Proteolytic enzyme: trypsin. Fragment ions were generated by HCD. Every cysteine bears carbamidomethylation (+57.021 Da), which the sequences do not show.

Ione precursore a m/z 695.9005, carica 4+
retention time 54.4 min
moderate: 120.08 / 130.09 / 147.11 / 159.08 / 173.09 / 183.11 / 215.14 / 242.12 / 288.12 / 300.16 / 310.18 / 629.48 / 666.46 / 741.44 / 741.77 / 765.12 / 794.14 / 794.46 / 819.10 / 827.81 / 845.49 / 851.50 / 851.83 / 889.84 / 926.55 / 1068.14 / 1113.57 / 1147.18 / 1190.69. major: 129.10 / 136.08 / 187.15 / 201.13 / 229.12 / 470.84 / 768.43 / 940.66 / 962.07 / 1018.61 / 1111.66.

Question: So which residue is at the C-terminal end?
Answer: Lysine, K.

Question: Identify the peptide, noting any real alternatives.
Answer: IDATSASVLASRFDVSGYPTIKILKK - 0.99

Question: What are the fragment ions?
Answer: 120.08 -> imm(F), 129.10 -> y1-H2O, 130.09 -> y1-NH3, 136.08 -> imm(Y), 147.11 -> y1, 159.08 -> SA internal, 173.09 -> AT internal, 187.15 -> TI-CO internal, 201.13 -> a2, 215.14 -> TI internal, 229.12 -> b2, 288.12 -> DAT internal, 300.16 -> b3, 470.84 -> y8²⁺, 629.48 -> y5, 666.46 -> PTIKIL internal, 741.44 -> y20³⁺, 741.77 -> y20³⁺+i, 765.12 -> y21³⁺, 794.14 -> y22³⁺, 827.81 -> y23³⁺, 851.50 -> y24³⁺, 851.83 -> y24³⁺+i, 889.84 -> y25³⁺, 926.55 -> y16²⁺, 940.66 -> y8, 962.07 -> y17²⁺, 1018.61 -> y18²⁺, 1068.14 -> y19²⁺, 1111.66 -> y20²⁺, 1147.18 -> y21²⁺, 1190.69 -> y22²⁺

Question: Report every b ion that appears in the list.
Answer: b2 and b3.

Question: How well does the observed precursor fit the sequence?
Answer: The mass error is +8.8 ppm, as the calculated m/z is 695.8944.

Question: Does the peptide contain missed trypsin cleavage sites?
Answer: 3: after R12, K22 and K25.

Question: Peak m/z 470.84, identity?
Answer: The signal at m/z 470.84 is annotated y8²⁺: the last 8 residues (PTIKILKK), charge 2+.